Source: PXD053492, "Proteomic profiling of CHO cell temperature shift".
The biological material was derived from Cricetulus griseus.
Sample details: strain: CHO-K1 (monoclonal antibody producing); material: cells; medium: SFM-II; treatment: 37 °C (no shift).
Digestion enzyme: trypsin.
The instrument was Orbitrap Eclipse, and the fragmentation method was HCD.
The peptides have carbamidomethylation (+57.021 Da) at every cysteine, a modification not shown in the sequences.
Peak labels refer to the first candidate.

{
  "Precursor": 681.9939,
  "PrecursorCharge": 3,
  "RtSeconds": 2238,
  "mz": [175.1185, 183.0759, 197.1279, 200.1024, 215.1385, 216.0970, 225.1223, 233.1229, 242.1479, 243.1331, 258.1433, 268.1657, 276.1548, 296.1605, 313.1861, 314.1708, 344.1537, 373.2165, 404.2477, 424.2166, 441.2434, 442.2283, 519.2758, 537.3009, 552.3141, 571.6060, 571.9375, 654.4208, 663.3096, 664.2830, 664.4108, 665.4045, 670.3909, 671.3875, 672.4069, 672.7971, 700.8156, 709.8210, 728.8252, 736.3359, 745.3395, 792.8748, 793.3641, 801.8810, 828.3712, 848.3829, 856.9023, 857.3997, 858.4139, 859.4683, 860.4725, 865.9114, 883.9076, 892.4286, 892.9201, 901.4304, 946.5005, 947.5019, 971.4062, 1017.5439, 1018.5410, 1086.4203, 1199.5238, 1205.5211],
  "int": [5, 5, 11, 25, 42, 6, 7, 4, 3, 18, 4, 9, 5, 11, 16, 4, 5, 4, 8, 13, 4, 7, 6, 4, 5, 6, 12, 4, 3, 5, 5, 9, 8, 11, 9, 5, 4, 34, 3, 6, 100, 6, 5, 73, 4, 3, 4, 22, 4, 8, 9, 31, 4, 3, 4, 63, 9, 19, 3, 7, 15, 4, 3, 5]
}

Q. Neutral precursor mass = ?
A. 2042.960 Da, the result of (m/z minus 1.00728) times 3.

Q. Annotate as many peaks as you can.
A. 276.1548 (y2 +EK) | 404.2477 (y3 +K) | 519.2758 (y4 +D) | 1205.5211 (y10) | 709.8210 (y12^2 +GR) | 745.3395 (y13^2 +A) | 801.8810 (y14^2 +I) | 865.9114 (y15^2 +Q) | 901.4304 (y16^2 +A) | 243.1331 (b2 +EL) | 314.1708 (b3 +A) | 442.2283 (b4 +Q) | 258.1433 (y2-18) | 672.7971 (y11-17^2) | 700.8156 (y12-18^2) | 736.3359 (y13-18^2) | 792.8748 (y14-18^2) | 793.3641 (y14-17^2) | 856.9023 (y15-18^2) | 857.3997 (y15-17^2) | 892.4286 (y16-18^2) | 892.9201 (y16-17^2) | 225.1223 (b2-18) | 296.1605 (b3-18) | 424.2166 (b4-18) | 537.3009 (b5-18) | 215.1385 (a2) | 200.1024 (int(AQ)) | 242.1479 (int(QI)) | 313.1861 (int(LAQ))

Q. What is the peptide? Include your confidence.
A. ELAQIAGRPTEDEDDKEK, 99%

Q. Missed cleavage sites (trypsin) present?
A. n = 1; after K16.